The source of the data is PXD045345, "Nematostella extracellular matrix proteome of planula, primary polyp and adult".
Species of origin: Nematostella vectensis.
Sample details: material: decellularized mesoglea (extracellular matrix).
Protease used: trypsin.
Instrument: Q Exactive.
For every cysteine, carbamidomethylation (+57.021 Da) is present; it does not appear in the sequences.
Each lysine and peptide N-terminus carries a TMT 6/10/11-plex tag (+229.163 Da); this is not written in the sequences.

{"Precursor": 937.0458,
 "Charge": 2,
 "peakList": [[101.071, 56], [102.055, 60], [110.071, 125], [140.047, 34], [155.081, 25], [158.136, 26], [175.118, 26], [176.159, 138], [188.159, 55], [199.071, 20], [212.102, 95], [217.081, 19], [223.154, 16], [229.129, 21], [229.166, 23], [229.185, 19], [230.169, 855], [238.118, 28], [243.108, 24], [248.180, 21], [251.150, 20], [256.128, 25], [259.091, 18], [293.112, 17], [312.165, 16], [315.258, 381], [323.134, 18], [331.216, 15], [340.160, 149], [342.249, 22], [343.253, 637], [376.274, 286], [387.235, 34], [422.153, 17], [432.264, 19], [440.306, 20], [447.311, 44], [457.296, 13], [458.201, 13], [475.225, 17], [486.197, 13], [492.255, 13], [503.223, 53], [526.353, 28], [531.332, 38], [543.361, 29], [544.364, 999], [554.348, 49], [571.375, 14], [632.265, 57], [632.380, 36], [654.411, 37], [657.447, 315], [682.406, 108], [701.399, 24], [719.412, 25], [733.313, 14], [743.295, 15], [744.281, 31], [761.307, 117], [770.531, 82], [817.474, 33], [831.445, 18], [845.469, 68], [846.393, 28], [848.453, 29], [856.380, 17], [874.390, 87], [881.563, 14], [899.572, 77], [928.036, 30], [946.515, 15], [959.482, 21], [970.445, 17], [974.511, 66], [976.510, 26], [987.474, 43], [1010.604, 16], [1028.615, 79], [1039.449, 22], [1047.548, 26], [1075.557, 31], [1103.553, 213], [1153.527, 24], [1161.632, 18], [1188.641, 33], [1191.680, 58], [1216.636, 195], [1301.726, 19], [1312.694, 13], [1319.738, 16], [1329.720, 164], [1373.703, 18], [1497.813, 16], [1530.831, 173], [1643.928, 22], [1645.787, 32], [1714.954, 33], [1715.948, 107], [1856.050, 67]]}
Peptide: LPNQYEEILPAK (high, 99%)
Molecular formula: C81[13C]8H143N17[15N]2O24; Error: +0.4 ppm; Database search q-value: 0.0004
Peak annotations: 101.07 imm(Q), 102.06 imm(E), 212.10 int. PN, 230.17 tag ion, 243.11 int. NQ, 259.09 int. EE, 293.11 int. YE, 315.26 a1, 340.16 int. PNQ, 343.25 b1, 376.27 y1, 422.15 int. YEE, 440.31 b2, 447.31 y2, 503.22 int. PNQY, 526.35 a3, 544.36 y3, 554.35 b3, 632.27 int. PNQYE, 654.41 a4, 657.45 y4, 682.41 b4, 761.31 int. PNQYEE, 770.53 y5, 817.47 a5, 845.47 b5, 881.56 y6-H2O, 899.57 y6, 928.04 precursor-H2O++, 946.52 a6, 974.51 b6, 1010.60 y7-H2O, 1028.62 y7, 1075.56 a7, 1103.55 b7, 1188.64 a8, 1191.68 y8, 1216.64 b8, 1301.73 y9-H2O, 1312.69 b9-NH3, 1319.74 y9, 1329.72 b9, 1497.81 b11, 1530.83 y11